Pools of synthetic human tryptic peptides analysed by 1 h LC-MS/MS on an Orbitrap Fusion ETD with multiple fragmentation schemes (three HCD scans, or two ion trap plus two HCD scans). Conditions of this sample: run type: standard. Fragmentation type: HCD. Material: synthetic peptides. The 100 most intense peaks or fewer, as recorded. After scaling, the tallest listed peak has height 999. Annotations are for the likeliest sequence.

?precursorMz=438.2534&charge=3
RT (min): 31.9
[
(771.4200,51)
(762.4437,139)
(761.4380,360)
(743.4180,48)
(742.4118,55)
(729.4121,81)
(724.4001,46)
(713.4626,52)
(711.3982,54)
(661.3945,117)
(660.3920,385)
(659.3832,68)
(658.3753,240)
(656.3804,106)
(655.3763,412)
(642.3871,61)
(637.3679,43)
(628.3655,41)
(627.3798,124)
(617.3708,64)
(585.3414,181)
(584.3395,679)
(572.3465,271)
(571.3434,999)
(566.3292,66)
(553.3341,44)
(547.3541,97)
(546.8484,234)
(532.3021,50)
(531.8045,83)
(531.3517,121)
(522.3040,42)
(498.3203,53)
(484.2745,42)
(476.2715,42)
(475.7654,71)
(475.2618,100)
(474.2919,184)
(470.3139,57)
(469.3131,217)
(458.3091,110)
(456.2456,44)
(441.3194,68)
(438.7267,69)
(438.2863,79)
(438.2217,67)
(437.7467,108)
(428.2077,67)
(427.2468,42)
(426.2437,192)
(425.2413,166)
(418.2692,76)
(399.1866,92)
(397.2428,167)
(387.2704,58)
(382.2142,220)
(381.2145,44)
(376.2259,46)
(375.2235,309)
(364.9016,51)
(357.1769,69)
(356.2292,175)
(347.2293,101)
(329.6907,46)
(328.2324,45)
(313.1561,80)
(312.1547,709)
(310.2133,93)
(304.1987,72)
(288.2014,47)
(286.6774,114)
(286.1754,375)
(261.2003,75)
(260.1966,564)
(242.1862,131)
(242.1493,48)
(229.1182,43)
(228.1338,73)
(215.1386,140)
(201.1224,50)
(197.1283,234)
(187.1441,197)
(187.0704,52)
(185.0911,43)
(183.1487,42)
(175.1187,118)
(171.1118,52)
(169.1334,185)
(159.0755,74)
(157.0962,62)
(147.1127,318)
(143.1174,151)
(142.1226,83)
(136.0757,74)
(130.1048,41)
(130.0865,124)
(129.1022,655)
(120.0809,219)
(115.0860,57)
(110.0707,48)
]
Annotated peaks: 147.1127 [y1], 260.1966 [y2], 375.2235 [y3], 474.2919 [y4], 571.3434 [y5], 286.1754 [y5++], 658.3753 [y6], 329.6907 [y6++], 729.4121 [y7], 356.2292 [b4], 469.3131 [b5], 584.3395 [b6], 655.3763 [b7], 742.4118 [b8], 129.1022 [y1-H2O], 130.0865 [y1-NH3], 242.1862 [y2-H2O], 553.3341 [y5-H2O], 711.3982 [y7-H2O], 566.3292 [b6-H2O], 637.3679 [b7-H2O], 724.4001 [b8-H2O], 328.2324 [a4], 441.3194 [a5], 627.3798 [a7], 157.0962 [internal-VG], 159.0755 [internal-AS], 169.1334 [internal-PV-CO], 185.0911 [internal-SP], 187.0704 [internal-DA], 197.1283 [internal-PV], 201.1224 [internal-LD-CO], 228.1338 [internal-VGA], 229.1182 [internal-LD], 242.1493 [internal-GAL], 312.1547 [internal-PVD], 357.1769 [internal-GALD], 399.1866 [internal-SPVD], 425.2413 [internal-PVDL], 130.1048 [y1-H2O isotope], 261.2003 [y2 isotope], 286.6774 [y5++ isotope], 313.1561 [internal-PVD isotope], 376.2259 [y3 isotope], 470.3139 [b5 isotope], 572.3465 [y5 isotope], 585.3414 [b6 isotope], 656.3804 [b7 isotope], 659.3832 [y6 isotope], 743.4180 [b8 isotope]
Proposed peptide: KVGALDASPVDLK
Conf.: 0.99
Lower-ranked matches: n/a
Precursor error: -1.1 ppm | Order taken from the database: K1-A4